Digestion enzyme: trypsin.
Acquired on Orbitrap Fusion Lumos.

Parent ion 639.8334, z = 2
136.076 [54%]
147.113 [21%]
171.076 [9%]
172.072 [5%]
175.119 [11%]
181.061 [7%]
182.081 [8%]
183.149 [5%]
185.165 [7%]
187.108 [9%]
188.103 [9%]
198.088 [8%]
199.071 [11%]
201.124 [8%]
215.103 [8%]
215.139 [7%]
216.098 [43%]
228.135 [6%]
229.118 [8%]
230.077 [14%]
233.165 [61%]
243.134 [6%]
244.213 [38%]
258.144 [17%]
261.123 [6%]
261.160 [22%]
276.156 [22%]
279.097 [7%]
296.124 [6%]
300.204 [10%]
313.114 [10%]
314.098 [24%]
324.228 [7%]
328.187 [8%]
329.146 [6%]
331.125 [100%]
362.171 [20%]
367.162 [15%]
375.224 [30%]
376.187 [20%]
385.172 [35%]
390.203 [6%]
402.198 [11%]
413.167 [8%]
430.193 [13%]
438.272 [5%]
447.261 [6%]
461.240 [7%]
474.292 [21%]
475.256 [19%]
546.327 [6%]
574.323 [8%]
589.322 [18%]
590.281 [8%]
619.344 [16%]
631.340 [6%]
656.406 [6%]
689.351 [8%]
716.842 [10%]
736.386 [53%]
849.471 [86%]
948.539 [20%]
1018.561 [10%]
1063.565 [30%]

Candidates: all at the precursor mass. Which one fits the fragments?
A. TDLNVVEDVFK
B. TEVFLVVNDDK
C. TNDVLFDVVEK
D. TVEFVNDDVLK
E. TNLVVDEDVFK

C, that is, TNDVLFDVVEK. Count of matched b and y ions: 3 for A, 4 for B, 12 for C, 5 for D and 3 for E.

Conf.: firm
Explained peaks:
147.11 → y(1)
276.16 → y(2)
375.22 → y(3)
474.29 → y(4)
589.32 → y(5)
736.39 → y(6)
849.47 → y(7)
948.54 → y(8)
1063.57 → y(9)
216.10 → b(2)
331.13 → b(3)
430.19 → b(4)
258.14 → y(2)-H2O
198.09 → b(2)-H2O
199.07 → b(2)-NH3
313.11 → b(3)-H2O
314.10 → b(3)-NH3
413.17 → b(4)-NH3
188.10 → a(2)
402.20 → a(4)
187.11 → int DV-CO
201.12 → int VE-CO
215.10 → int DV
229.12 → int VE
230.08 → int ND
233.17 → int LF-CO
261.16 → int LF
328.19 → int DVL
329.15 → int NDV
362.17 → int FDV
376.19 → int LFD
461.24 → int FDVV
475.26 → int DVLF